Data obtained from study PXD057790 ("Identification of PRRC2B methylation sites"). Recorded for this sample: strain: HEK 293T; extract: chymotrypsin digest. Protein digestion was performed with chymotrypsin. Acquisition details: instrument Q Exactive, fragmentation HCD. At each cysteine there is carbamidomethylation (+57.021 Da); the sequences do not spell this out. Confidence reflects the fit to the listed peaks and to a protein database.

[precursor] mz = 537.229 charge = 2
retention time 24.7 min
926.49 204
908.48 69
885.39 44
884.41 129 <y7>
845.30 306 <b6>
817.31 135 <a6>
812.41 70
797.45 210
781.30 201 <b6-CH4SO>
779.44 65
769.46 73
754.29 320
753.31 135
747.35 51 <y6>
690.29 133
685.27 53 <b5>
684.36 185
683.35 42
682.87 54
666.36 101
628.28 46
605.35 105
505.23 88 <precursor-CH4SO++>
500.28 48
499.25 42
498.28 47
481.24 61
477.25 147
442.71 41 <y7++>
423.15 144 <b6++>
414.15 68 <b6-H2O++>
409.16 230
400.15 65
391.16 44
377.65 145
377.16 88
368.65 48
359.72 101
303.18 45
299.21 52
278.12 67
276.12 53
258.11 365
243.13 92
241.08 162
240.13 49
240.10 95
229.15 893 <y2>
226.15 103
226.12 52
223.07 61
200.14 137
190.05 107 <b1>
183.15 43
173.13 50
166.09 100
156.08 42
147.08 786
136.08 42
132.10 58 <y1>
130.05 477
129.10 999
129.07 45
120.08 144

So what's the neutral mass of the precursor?
Using (m/z − 1.00728) × 2, the mass is 1072.443 Da.

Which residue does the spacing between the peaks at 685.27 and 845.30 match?
With a residue mass of 160.03, cysteine (C) with carbamidomethylation matches the gap of 160.03.

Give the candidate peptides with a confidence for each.
(+42.01)-M(+15.99)HRDSCPL, probability 0.99